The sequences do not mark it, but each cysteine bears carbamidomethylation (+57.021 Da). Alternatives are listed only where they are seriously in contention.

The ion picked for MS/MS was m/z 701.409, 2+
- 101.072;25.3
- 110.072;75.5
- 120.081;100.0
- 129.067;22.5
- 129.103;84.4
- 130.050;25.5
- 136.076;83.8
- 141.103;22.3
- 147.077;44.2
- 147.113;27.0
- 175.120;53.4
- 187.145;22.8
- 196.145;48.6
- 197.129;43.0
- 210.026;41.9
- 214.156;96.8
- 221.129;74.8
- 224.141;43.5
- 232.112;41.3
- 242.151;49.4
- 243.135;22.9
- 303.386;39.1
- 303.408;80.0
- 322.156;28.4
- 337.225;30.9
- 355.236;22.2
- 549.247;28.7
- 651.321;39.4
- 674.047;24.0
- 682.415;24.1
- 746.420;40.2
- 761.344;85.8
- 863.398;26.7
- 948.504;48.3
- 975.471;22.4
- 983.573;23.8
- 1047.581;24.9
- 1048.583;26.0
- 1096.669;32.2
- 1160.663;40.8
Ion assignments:
mz,ion
101.072,a1
129.103,y1-H2O
147.113,y1
214.156,a2
224.141,b2-H2O
242.151,b2
337.225,b3-H2O
355.236,b3
682.415,y6-CH4SO
746.420,y6
948.504,y8
1047.581,y9
1048.583,y9 isotope
1096.669,y10-CH4SO
1160.663,y10
Candidate: QIIVTTPM[Oxidation]ELLK 90%
Mods: oxidation on M8 | Theoretical neutral mass: 1400.7949 Da | Share of listed intensity explained: 35% | Cleavages seen: 5 of 11 | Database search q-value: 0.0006 | Precursor neutral mass: 1400.803 Da

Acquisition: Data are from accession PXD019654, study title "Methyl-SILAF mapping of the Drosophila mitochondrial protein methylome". Sample origin: Drosophila melanogaster. Protein digestion was performed with trypsin. Acquired with HCD fragmentation.